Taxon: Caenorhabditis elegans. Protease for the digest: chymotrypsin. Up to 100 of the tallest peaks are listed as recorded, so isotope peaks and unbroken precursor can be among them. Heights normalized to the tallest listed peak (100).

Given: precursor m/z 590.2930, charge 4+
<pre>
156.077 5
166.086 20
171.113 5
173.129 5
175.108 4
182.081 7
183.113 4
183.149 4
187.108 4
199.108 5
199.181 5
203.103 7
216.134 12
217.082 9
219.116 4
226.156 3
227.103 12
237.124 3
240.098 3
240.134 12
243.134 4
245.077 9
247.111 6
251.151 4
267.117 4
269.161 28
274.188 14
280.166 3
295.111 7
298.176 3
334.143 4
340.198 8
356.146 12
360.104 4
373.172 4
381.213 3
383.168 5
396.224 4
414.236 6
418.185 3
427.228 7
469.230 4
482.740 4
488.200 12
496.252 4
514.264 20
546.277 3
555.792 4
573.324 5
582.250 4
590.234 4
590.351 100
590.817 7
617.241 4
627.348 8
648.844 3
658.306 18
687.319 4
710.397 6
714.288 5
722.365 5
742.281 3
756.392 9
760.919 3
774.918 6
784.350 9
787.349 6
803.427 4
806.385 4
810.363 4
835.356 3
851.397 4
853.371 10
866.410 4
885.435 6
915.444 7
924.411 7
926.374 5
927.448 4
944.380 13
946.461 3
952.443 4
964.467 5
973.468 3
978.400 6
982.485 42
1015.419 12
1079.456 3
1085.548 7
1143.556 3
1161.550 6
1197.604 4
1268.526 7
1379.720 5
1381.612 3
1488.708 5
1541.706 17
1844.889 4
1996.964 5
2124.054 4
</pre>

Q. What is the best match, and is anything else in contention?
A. GLKDEDEKM(ox)VSKPEEISSAHL
Probability correct: 99%

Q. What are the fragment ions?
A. 171.113 -> b(2); 199.108 -> b(4)-NH3++; 251.151 -> y(2)-H2O; 269.161 -> y(2); 334.143 -> int M(ox)VS; 340.198 -> y(3); 356.146 -> int PEE; 360.104 -> int DED; 373.172 -> int KDE; 383.168 -> int SSAH; 396.224 -> b(4)-H2O; 414.236 -> b(4); 427.228 -> y(4); 469.230 -> int PEEI; 482.740 -> y(9)-H2O++; 488.200 -> int KDED; 496.252 -> y(5)-H2O; 514.264 -> y(5); 555.792 -> y(10)++; 627.348 -> y(6); 648.844 -> y(12)++; 658.306 -> b(6); 687.319 -> y(18)+++; 722.365 -> y(13)++; 756.392 -> y(7); 787.349 -> b(7); 866.410 -> b(15)++; 885.435 -> y(8); 915.444 -> b(8); 964.467 -> y(9)-H2O; 982.485 -> y(9); 1161.550 -> b(10); 1197.604 -> y(11); 1379.720 -> y(13)-CH4SO; 1844.889 -> b(16); 2124.054 -> y(19)-CH4SO

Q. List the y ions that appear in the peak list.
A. y2, y3, y4, y5, y6, y7, y8, y9, y10, y11, y12, y13 and y18.

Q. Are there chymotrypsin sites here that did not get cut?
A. 1 found, after L2.